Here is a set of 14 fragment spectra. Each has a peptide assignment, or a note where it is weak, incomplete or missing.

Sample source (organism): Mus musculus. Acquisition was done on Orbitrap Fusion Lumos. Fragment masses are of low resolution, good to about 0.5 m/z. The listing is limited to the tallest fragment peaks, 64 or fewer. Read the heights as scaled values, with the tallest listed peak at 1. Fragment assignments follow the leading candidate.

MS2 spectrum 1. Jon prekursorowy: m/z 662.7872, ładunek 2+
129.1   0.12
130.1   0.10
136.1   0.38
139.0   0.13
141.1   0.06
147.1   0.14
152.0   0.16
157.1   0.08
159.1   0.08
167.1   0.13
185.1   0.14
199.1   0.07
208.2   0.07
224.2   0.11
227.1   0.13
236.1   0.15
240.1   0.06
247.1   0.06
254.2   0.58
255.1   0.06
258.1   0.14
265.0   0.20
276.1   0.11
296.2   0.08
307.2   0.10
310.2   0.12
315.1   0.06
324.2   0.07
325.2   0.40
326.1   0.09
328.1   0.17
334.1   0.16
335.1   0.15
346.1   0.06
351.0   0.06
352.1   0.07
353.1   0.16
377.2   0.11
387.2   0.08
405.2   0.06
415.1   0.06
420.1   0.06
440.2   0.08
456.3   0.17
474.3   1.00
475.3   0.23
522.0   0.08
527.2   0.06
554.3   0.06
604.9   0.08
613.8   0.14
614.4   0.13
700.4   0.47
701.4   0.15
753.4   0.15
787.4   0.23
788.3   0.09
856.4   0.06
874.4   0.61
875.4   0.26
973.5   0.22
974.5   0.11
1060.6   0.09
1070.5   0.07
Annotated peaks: [(147.1, "y1+ +K"), (276.1, "y2+ +E"), (377.2, "y3+ +T"), (474.3, "y4+ +P"), (700.4, "y6+ +PE"), (351.0, "y6++"), (787.4, "y7+ +S"), (874.4, "y8+ +S"), (973.5, "y9+ +V"), (1060.6, "y10+ +S"), (265.0, "b2+ +S(+79.97)P"), (352.1, "b3+ +S"), (129.1, "y1-H2O+"), (258.1, "y2-H2O+"), (456.3, "y4-H2O+"), (856.4, "y8-H2O+"), (167.1, "b2-H3PO4+"), (247.1, "b2-H2O+"), (254.2, "b3-H3PO4+"), (334.1, "b3-H2O+"), (353.1, "b4-H3PO4+"), (440.2, "b5-H3PO4+"), (527.2, "b6-H3PO4+"), (753.4, "b8-H3PO4+"), (324.2, "a3+"), (613.8, "parent-H3PO4++"), (475.3, "y4+ M+1"), (701.4, "y6+ M+1"), (788.3, "y7+ M+1"), (875.4, "y8+ M+1"), (974.5, "y9+ M+1")]
Match: S(+79.97)PSVSSPEPTEK
Posterior probability: 98%
Precursor mass error: +0.2 ppm
Order taken from the database: S1-P2, P7-E8

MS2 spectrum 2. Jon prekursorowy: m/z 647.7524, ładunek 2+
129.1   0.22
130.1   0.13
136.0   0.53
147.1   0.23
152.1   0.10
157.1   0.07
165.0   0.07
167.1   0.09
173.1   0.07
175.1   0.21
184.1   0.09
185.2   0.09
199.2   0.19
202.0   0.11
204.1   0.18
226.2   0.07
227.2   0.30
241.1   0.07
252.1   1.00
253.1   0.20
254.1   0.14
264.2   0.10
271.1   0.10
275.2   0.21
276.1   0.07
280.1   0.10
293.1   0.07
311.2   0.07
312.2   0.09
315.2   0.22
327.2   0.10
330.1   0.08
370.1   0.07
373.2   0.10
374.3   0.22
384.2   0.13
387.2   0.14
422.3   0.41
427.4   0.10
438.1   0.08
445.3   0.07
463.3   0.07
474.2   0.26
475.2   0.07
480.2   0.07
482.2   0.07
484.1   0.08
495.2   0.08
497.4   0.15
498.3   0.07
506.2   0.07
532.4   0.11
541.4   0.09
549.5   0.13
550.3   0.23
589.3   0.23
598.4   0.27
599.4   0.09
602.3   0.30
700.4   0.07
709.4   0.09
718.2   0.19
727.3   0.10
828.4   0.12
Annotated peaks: [(147.1, "y1+ +K"), (315.2, "y3+ +PA"), (482.2, "y4+ +S(+79.97)"), (202.0, "b2+ +SN"), (700.4, "b6+"), (129.1, "y1-H2O+"), (384.2, "y4-H3PO4+"), (497.4, "y5-H3PO4+"), (598.4, "y6-H3PO4+"), (727.3, "y7-H3PO4+"), (828.4, "y8-H3PO4+"), (184.1, "b2-H2O+"), (271.1, "b3-H3PO4+"), (602.3, "b6-H3PO4+"), (599.4, "y6-H3PO4+ M+1")]
Match: SNS(+79.97)TETLS(+79.97)PAK
Posterior probability: 60%
Runners-up: S(+79.97)NSTETLS(+79.97)PAK - 25%; SNST(+79.97)ETLS(+79.97)PAK - 15%

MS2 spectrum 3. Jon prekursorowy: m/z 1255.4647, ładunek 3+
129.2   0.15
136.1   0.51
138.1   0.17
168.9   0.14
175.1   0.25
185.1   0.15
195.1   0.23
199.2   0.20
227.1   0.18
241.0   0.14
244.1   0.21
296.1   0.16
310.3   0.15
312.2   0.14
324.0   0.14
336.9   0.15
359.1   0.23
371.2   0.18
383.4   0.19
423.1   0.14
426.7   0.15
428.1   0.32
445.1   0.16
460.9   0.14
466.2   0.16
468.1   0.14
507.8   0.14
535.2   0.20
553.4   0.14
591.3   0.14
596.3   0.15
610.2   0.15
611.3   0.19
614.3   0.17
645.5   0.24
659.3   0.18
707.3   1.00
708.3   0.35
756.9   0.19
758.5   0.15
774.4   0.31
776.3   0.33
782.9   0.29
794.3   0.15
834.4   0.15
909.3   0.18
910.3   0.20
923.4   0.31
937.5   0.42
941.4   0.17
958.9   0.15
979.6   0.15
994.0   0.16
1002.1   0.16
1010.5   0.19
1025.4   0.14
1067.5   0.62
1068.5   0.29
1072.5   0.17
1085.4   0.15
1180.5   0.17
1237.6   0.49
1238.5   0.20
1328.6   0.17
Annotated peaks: no ion series assigned
Match: no confident match

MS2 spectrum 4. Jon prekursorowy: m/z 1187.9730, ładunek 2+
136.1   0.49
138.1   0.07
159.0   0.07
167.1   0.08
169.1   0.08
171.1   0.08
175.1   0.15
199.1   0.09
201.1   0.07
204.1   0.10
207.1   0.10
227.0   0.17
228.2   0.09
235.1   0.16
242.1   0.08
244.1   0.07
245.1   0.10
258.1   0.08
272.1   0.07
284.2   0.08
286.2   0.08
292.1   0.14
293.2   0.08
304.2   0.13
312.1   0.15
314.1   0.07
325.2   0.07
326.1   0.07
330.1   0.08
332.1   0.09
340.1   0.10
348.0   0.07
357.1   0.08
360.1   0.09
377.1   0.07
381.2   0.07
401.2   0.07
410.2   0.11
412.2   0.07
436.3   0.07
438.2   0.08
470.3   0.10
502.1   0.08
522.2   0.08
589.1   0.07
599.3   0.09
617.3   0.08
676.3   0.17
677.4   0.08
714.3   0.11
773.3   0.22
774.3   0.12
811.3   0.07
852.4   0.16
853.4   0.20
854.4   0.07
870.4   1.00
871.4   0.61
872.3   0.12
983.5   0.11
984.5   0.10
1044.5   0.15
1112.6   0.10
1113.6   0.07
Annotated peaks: no ion series assigned
Match: no peptide assigned

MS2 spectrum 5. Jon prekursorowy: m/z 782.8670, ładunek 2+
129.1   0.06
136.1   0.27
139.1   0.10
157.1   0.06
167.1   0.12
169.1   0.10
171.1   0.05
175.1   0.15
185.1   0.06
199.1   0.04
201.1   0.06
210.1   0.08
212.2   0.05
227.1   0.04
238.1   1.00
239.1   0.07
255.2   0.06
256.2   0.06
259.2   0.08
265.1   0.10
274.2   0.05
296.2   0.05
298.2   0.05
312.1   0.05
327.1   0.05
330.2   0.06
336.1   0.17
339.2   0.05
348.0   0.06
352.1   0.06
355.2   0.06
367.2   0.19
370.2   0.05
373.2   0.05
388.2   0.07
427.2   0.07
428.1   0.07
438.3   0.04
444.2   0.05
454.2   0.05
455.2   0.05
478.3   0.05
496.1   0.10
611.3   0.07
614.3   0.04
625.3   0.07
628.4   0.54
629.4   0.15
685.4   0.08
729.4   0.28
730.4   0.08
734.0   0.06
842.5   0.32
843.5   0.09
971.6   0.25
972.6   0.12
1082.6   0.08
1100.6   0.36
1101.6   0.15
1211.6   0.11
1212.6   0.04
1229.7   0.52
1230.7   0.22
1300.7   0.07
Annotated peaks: [(175.1, "y1+ +R"), (274.2, "y2+ +V"), (373.2, "y3+ +V"), (444.2, "y4+ +A"), (628.4, "y6+ +PS"), (729.4, "y7+ +T"), (842.5, "y8+ +L"), (971.6, "y9+ +E"), (1100.6, "y10+ +E"), (1229.7, "y11+ +E"), (1300.7, "y12+ +A"), (265.1, "b2+ +S(+79.97)P"), (336.1, "b3+ +A"), (157.1, "y1-H2O+"), (355.2, "y3-H2O+"), (427.2, "y4-NH3+"), (611.3, "y6-NH3+"), (1082.6, "y10-H2O+"), (1211.6, "y11-H2O+"), (167.1, "b2-H3PO4+"), (238.1, "b3-H3PO4+"), (367.2, "b4-H3PO4+"), (496.1, "b5-H3PO4+"), (625.3, "b6-H3PO4+"), (629.4, "y6+ M+1"), (730.4, "y7+ M+1"), (843.5, "y8+ M+1"), (972.6, "y9+ M+1"), (1101.6, "y10+ M+1"), (1230.7, "y11+ M+1")]
Match: S(+79.97)PAEEELTPSAVVR
Posterior probability: 99%
Precursor mass error: +0.8 ppm
Order taken from the database: S1-P2, P9-S10

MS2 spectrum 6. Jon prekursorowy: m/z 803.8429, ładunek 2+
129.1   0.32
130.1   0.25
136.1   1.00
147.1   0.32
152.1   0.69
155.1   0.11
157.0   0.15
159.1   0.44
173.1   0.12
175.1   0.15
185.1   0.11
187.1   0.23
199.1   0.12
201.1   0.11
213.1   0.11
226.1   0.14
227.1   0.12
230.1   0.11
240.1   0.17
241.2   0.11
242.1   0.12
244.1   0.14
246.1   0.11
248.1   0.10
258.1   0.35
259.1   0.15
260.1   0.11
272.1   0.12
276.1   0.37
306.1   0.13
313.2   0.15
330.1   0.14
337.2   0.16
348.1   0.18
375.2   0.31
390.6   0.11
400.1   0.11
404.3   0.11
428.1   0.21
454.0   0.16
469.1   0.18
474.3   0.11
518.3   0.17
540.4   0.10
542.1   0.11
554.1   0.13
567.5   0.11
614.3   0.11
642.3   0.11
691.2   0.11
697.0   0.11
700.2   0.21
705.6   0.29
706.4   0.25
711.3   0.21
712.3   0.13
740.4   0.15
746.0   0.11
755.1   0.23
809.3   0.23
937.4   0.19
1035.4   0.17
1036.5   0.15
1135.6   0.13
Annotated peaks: [(147.1, "y1+ +K"), (276.1, "y2+ +E"), (375.2, "y3+ +V"), (474.3, "y4+ +V"), (700.2, "y6+ +PE"), (244.1, "b2+ +RS"), (740.4, "b6+"), (258.1, "y2-H2O+"), (226.1, "b2-H2O+"), (313.2, "b3-H3PO4+"), (400.1, "b4-H3PO4+"), (642.3, "b6-H3PO4+"), (809.3, "b7-H3PO4+"), (1035.4, "b9-H3PO4+"), (129.1, "a1+ or y1-H2O+"), (755.1, "parent-H3PO4++")]
Match: RSS(+79.97)SELS(+79.97)PEVVEK
Posterior probability: 60%
Runners-up: RSSS(+79.97)ELS(+79.97)PEVVEK - 35%

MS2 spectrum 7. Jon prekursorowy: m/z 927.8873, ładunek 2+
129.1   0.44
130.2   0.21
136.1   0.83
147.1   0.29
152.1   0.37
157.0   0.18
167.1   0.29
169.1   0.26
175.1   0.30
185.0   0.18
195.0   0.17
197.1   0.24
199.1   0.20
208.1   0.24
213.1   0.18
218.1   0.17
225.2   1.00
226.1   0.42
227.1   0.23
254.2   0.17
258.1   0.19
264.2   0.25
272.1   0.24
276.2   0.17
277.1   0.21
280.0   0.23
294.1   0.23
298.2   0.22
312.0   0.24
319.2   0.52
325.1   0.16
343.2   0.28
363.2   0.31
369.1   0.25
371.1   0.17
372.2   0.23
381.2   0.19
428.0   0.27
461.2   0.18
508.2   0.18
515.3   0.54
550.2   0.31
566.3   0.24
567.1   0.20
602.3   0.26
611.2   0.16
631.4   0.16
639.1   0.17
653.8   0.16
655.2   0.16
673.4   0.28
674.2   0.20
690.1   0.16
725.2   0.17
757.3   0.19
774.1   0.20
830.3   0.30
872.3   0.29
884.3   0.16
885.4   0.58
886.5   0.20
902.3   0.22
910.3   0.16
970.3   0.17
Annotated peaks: [(147.1, "y1+ +K"), (218.1, "y2+ +A"), (319.2, "y3+ +T"), (515.3, "y5+ +PV"), (602.3, "y6+ +S"), (673.4, "y7+ +A"), (885.4, "y9+ +PD"), (884.3, "y16++"), (225.2, "b2+ +SH"), (312.0, "b3+ +S"), (970.3, "b8+"), (129.1, "y1-H2O+"), (294.1, "b3-H2O+"), (381.2, "b4-H3PO4+"), (725.2, "b6-H2O+"), (872.3, "b8-H3PO4+"), (197.1, "a2+"), (886.5, "y9+ M+1")]
Match: SHSS(+79.97)PS(+79.97)LNPDASPVTAK
Posterior probability: 85%
Runners-up: SHS(+79.97)S(+79.97)PSLNPDASPVTAK - 5%
Precursor mass error: +0.1 ppm
Order taken from the database: S4-N8, P9-D10, P13-V14

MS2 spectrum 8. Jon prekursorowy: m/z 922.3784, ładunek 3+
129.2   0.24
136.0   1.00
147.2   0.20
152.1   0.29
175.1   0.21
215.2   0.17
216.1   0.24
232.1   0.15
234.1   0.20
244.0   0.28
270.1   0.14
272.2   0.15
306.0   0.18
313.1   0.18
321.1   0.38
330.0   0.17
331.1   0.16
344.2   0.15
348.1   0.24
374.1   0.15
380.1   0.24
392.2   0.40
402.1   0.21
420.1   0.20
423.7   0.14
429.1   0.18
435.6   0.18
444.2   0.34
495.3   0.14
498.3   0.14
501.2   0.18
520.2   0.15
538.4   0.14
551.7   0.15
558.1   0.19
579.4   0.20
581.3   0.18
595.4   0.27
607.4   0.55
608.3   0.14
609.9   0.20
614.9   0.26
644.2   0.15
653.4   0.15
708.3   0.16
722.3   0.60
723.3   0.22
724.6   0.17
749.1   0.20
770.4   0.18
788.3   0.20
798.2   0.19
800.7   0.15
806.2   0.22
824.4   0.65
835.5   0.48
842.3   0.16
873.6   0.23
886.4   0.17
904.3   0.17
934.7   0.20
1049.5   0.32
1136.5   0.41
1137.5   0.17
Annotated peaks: [(147.2, "y1+ +K"), (234.1, "y2+ +S"), (321.1, "y3+ +S"), (392.2, "y4+ +A"), (520.2, "y5+ +Q"), (607.4, "y6+ +S"), (722.3, "y7+ +D"), (835.5, "y8+ +I"), (1049.5, "y10+ +DV"), (1136.5, "y11+ +S"), (380.1, "b3+ +LEH"), (614.9, "b9++"), (216.1, "y2-H2O+"), (806.2, "b13-H2O++"), (215.2, "a2+"), (501.2, "b8-H3PO4++ or b12+++"), (608.3, "y6+ M+1"), (723.3, "y7+ M+1"), (1137.5, "y11+ M+1")]
Match: LEHS(+79.97)KES(+79.97)QESADQSDVIDSQASSK
Posterior probability: 55%
Runners-up: LEHSKES(+79.97)QES(+79.97)ADQSDVIDSQASSK - 20%; LEHS(+79.97)KESQES(+79.97)ADQSDVIDSQASSK - 10%

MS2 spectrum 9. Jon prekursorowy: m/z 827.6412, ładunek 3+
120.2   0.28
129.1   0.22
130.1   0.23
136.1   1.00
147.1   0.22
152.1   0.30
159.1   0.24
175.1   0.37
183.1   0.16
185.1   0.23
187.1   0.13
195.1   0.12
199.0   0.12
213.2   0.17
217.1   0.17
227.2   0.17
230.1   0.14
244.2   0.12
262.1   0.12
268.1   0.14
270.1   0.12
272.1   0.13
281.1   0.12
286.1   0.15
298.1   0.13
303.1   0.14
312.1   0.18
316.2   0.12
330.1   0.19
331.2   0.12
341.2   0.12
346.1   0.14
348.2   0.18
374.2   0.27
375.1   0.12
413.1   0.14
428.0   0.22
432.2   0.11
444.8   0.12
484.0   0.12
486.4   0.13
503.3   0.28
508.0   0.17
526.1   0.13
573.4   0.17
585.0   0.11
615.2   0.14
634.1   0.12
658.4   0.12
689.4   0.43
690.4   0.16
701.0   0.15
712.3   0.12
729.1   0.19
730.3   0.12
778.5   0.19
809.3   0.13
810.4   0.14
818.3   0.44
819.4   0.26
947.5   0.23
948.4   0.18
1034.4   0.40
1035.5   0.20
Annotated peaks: no ion series assigned
Match: unknown

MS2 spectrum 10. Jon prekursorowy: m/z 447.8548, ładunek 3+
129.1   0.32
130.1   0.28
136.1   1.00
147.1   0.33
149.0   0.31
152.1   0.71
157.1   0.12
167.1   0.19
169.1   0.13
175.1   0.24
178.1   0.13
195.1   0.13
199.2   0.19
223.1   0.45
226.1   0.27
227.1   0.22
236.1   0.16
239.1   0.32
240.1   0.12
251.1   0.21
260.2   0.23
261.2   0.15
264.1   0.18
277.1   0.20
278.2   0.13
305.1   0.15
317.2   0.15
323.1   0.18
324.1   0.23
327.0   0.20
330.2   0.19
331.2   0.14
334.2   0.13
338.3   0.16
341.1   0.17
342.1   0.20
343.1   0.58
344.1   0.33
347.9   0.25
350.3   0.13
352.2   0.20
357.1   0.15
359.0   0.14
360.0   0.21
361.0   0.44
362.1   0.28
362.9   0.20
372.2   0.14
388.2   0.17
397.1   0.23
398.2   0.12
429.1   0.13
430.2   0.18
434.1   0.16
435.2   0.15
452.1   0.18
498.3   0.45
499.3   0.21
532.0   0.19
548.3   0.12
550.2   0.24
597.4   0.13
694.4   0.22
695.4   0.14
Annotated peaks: [(147.1, "y1+ +K"), (260.2, "y2+ +L"), (397.1, "y3+ +H"), (498.3, "y4+ +T"), (597.4, "y5+ +V"), (694.4, "y6+ +P"), (347.9, "y6++"), (129.1, "y1-H2O+"), (157.1, "b2-H3PO4+")]
Match: SS(+79.97)S(+79.97)PEPVTHLK
Posterior probability: 45%
Runners-up: S(+79.97)SS(+79.97)PEPVTHLK - 45%; S(+79.97)S(+79.97)SPEPVTHLK - 5%

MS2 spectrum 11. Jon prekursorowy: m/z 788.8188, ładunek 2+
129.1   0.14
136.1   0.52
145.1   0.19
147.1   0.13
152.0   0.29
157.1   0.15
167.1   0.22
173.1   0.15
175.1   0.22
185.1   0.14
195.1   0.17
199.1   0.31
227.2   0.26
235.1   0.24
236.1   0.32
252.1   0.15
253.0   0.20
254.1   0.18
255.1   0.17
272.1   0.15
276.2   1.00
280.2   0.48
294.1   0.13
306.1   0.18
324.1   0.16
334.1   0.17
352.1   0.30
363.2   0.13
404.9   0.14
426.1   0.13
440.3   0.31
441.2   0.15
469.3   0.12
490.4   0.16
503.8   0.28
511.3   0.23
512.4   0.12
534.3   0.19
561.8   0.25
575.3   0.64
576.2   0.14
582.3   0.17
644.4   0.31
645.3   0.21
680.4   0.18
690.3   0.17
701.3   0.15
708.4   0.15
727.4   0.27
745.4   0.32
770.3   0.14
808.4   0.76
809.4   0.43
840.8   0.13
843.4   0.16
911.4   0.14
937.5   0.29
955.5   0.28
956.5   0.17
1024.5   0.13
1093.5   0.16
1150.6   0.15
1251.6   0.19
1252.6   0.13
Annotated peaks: [(175.1, "y1+ +R"), (276.2, "y2+ +T"), (575.3, "y5+ +PSD"), (843.4, "y7+ +TS(+79.97)"), (173.1, "b2+ +TA"), (157.1, "y1-H2O+"), (644.4, "y6-H3PO4+"), (745.4, "y7-H3PO4+"), (955.5, "y9-H3PO4+"), (252.1, "b3-H2O+"), (426.1, "b5-H3PO4+"), (145.1, "a2+"), (576.2, "y5+ M+1")]
Match: TAPSS(+79.97)PLTS(+79.97)PSDTR
Posterior probability: 75%
Runners-up: TAPS(+79.97)SPLTS(+79.97)PSDTR - 15%

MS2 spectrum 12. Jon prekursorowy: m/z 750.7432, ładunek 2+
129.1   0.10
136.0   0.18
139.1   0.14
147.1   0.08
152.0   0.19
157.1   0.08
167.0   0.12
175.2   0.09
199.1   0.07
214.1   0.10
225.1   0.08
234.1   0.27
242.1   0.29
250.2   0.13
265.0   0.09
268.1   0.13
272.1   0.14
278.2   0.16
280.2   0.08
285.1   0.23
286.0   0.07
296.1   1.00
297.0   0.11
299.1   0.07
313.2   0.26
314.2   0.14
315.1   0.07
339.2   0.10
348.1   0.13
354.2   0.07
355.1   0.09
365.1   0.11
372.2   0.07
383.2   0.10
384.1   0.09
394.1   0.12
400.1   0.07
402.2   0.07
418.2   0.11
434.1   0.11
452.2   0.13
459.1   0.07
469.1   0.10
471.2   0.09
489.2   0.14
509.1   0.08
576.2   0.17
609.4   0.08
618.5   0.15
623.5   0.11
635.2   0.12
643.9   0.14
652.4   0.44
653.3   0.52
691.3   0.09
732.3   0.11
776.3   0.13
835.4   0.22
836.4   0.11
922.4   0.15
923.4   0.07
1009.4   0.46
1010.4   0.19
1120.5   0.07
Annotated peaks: [(147.1, "y1+ +K"), (265.0, "b2+ +S(+79.97)P"), (394.1, "b3+ +E"), (129.1, "y1-H2O+"), (418.2, "y4-H3PO4+"), (489.2, "y5-H3PO4+"), (576.2, "y6-H3PO4+"), (691.3, "y7-H3PO4+"), (835.4, "y9-H3PO4+"), (922.4, "y10-H3PO4+"), (1009.4, "y11-H3PO4+"), (167.0, "b2-H3PO4+"), (296.1, "b3-H3PO4+"), (383.2, "b4-H3PO4+"), (836.4, "y9-H3PO4+ M+1"), (923.4, "y10-H3PO4+ M+1"), (1010.4, "y11-H3PO4+ M+1")]
Match: S(+79.97)PESSGSDSASDS(+79.97)K
Posterior probability: 75%
Runners-up: S(+79.97)PESSGSDSAS(+79.97)DSK - 20%

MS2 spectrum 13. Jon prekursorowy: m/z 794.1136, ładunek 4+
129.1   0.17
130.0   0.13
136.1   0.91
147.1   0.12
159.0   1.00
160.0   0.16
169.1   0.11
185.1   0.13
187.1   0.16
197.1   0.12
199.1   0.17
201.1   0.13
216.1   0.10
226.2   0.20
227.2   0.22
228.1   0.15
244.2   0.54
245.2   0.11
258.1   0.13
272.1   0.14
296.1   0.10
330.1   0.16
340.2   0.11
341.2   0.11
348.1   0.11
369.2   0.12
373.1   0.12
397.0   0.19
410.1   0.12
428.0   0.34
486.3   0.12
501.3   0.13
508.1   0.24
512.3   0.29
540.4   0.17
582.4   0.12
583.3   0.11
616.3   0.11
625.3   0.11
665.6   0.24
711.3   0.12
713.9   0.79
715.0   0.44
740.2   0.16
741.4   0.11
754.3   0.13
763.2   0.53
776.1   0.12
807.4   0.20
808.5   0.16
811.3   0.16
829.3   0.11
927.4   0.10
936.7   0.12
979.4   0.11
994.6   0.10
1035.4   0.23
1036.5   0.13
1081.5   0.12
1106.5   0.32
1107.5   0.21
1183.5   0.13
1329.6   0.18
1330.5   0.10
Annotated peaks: no ion series assigned
Match: unidentified

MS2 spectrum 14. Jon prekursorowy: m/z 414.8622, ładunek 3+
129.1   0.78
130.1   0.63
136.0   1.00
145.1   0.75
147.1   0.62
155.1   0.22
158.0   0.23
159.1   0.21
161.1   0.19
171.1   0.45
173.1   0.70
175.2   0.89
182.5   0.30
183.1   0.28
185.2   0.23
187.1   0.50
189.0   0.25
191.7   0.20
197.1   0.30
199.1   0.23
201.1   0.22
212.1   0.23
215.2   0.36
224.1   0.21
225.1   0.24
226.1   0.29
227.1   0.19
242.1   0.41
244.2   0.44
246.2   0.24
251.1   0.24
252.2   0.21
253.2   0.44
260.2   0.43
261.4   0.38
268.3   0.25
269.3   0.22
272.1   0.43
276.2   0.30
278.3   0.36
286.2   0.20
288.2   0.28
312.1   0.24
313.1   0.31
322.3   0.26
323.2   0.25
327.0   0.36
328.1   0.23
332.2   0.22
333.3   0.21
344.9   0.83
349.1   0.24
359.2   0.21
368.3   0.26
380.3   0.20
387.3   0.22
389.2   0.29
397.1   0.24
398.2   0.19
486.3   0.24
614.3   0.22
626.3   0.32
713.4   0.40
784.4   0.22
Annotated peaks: [(175.2, "y1+ +R"), (288.2, "y2+ +L"), (389.2, "y3+ +T"), (486.3, "y4+ +P"), (173.1, "b2+ +TA"), (260.2, "b6++"), (158.0, "y1-NH3+"), (784.4, "y8-H3PO4+"), (155.1, "b2-H2O+"), (145.1, "a2+"), (246.2, "a3+")]
Match: TATSASAS(+79.97)PTLR
Posterior probability: 75%
Runners-up: TATS(+79.97)ASASPTLR - 10%; TAT(+79.97)SASASPTLR - 5%